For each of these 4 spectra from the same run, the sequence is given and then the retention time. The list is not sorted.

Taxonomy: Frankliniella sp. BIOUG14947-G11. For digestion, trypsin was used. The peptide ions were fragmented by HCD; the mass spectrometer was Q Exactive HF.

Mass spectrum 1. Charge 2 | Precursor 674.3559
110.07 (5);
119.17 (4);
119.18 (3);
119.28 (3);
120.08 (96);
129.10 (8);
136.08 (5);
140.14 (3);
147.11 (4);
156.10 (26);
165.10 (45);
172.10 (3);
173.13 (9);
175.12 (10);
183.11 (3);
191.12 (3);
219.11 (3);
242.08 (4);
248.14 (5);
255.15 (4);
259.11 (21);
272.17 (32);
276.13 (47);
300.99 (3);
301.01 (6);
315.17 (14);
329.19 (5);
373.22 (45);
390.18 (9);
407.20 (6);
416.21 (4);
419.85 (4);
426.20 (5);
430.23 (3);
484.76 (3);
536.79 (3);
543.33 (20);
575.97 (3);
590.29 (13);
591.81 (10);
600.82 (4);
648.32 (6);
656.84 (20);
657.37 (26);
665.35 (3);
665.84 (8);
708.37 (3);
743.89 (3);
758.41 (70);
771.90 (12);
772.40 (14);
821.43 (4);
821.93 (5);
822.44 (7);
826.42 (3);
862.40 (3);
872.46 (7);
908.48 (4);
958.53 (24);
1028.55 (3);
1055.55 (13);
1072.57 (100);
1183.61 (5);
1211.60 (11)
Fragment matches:
m/z 175.12: y1 +R
m/z 272.17: y2 +P
m/z 373.22: y3 +T
m/z 543.33: y5 +GI
m/z 657.37: y6 +N
m/z 329.19: y6^2
m/z 758.41: y7 +T
m/z 958.53: y8 +K(lac)
m/z 1072.57: y9 +N
m/z 536.79: y9^2
m/z 600.82: y10^2 +Q
m/z 276.13: b2 +FQ
m/z 390.18: b3 +N
m/z 590.29: b4 +K(lac)
m/z 862.40: b7 +TNG
m/z 255.15: y2-NH3
m/z 1055.55: y9-NH3
m/z 1183.61: y10-NH3
m/z 591.81: y10-H2O^2
m/z 259.11: b2-NH3
m/z 248.14: a2
m/z 665.35: prec-H2O^2
m/z 665.84: prec-NH3^2
m/z 315.17: int. NK(lac)
m/z 416.21: int. NK(lac)T
m/z 120.08: F immonium
Likeliest peptide: FQNK(lac)TNGITPR (prob. 0.90)
RT (min): 28.5

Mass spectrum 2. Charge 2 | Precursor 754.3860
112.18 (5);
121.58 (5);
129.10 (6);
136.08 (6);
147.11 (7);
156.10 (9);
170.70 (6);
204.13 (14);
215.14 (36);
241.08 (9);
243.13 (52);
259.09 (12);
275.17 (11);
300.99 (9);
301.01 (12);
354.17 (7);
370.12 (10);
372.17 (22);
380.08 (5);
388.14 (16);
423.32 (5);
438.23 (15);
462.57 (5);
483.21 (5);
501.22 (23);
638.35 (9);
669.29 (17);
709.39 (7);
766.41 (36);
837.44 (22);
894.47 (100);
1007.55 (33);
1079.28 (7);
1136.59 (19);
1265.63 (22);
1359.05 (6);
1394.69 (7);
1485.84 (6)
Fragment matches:
m/z 147.11: y1 +K
m/z 204.13: y2 +G
m/z 275.17: y3 +A
m/z 438.23: y4 +Y
m/z 638.35: y5 +K(lac)
m/z 709.39: y6 +A
m/z 766.41: y7 +G
m/z 837.44: y8 +A
m/z 894.47: y9 +G
m/z 1007.55: y10 +L
m/z 1136.59: y11 +E
m/z 1265.63: y12 +E
m/z 1394.69: y13 +E
m/z 243.13: b2 +IE
m/z 372.17: b3 +E
m/z 501.22: b4 +E
m/z 129.10: y1-H2O
m/z 354.17: b3-H2O
m/z 483.21: b4-H2O
m/z 215.14: a2
m/z 241.08: int. EE-H2O
m/z 259.09: int. EE
m/z 370.12: int. EEE-H2O
m/z 388.14: int. EEE
m/z 136.08: Y immonium
Likeliest peptide: IEEELGAGAK(lac)YAGK (prob. 0.90)
RT (min): 36.3

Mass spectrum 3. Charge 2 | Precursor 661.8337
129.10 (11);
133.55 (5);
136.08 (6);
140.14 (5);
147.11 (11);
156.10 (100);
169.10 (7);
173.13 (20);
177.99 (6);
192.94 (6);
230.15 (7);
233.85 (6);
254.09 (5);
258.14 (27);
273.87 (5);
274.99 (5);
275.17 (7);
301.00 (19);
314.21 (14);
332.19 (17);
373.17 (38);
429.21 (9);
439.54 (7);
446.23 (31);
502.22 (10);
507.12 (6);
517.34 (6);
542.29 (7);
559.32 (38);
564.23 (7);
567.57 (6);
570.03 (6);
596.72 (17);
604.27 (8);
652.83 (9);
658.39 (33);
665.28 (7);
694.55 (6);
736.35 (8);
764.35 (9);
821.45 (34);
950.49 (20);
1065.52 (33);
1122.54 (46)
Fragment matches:
m/z 147.11: y1 +K
m/z 275.17: y2 +Q
m/z 332.19: y3 +G
m/z 446.23: y4 +N
m/z 559.32: y5 +I
m/z 658.39: y6 +V
m/z 821.45: y7 +Y
m/z 950.49: y8 +E
m/z 1065.52: y9 +D
m/z 1122.54: y10 +G
m/z 258.14: b2 +K(lac)G
m/z 373.17: b3 +D
m/z 502.22: b4 +E
m/z 665.28: b5 +Y
m/z 764.35: b6 +V
m/z 129.10: y1-H2O
m/z 429.21: y4-NH3
m/z 542.29: y5-NH3
m/z 173.13: a1
m/z 230.15: a2
m/z 652.83: prec-H2O^2
m/z 136.08: Y immonium
Likeliest peptide: K(lac)GDEYVINGQK (prob. 0.90)
RT (min): 27.8

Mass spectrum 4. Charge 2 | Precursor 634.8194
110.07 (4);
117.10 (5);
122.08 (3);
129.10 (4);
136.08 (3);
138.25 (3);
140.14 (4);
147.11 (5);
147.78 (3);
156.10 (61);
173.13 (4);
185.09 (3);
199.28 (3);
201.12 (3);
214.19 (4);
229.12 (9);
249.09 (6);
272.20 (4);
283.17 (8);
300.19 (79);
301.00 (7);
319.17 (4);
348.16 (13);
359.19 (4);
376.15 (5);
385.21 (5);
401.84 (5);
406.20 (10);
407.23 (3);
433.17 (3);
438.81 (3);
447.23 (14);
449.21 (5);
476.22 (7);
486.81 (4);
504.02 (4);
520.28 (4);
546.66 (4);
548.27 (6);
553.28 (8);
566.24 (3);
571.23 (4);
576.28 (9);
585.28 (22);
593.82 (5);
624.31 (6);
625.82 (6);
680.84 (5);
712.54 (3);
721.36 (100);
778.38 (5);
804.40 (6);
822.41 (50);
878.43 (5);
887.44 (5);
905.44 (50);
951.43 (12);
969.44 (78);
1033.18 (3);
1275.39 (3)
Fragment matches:
m/z 319.17: y3 +SGR
m/z 406.20: y4 +S
m/z 553.28: y5 +F
m/z 624.31: y6 +A
m/z 721.36: y7 +P
m/z 822.41: y8 +T
m/z 969.44: y9 +M(ox)
m/z 585.28: y10^2 +K(lac)
m/z 300.19: b2 +VK(lac)
m/z 447.23: b3 +M(ox)
m/z 548.27: b4 +T
m/z 804.40: y8-H2O
m/z 905.44: y9-CH4SO
m/z 951.43: y9-H2O
m/z 476.22: y9-H2O^2
m/z 576.28: y10-H2O^2
m/z 283.17: b2-NH3
m/z 272.20: a2
m/z 520.28: a4
m/z 625.82: prec-H2O^2
m/z 249.09: int. M(ox)T
m/z 348.16: int. K(lac)M(ox)
m/z 449.21: int. K(lac)M(ox)T
Likeliest peptide: VK(lac)M(ox)TPAFSSGR (prob. 0.90)
RT (min): 27.8